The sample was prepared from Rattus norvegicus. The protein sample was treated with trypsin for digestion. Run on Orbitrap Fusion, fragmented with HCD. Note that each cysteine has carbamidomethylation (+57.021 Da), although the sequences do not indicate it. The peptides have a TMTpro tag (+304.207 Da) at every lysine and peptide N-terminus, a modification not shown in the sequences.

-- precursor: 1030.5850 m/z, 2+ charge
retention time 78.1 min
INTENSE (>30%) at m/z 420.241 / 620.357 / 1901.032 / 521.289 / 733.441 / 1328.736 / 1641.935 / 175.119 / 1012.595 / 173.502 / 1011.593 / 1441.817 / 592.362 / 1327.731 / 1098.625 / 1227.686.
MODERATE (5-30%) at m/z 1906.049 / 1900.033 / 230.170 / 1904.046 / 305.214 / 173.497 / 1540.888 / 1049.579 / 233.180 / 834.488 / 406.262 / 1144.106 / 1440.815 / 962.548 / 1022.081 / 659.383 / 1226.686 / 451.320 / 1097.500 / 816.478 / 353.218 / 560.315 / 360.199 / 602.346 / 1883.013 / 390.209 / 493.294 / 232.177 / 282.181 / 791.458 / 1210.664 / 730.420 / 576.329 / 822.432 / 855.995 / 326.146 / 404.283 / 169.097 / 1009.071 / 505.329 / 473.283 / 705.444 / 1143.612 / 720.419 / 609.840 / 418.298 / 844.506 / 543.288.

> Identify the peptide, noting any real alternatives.
DTVLTQSPALAVSLGQR [99%]

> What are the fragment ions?
int PA (169.097); y1 (175.119); int PAL (282.181); tag ion (305.214); int PALA (353.218); y3 (360.199); b1 (420.241); y4 (473.283); a2 (493.294); b2 (521.289); y5-NH3 (543.288); y5 (560.315); a3 (592.362); b3-H2O (602.346); b3 (620.357); y6 (659.383); a4 (705.444); y7 (730.420); b4 (733.441); b5-H2O (816.478); b5 (834.488); b6 (962.548); y10 (1011.593); y10 isotope (1012.595); parent-NH3++ (1022.081); b7 (1049.579); y11 (1098.625); y12 (1226.686); y13 (1327.731); y13 isotope (1328.736); y14 (1440.815)

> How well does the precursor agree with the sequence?
m/z (calc) = 1030.5872; error = -2.1 ppm.

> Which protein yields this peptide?
Ig-like domain-containing protein (A0ABK0M2P2), residues 1 to 17.

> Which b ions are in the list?
b1, b2, b3, b4, b5, b6 and b7.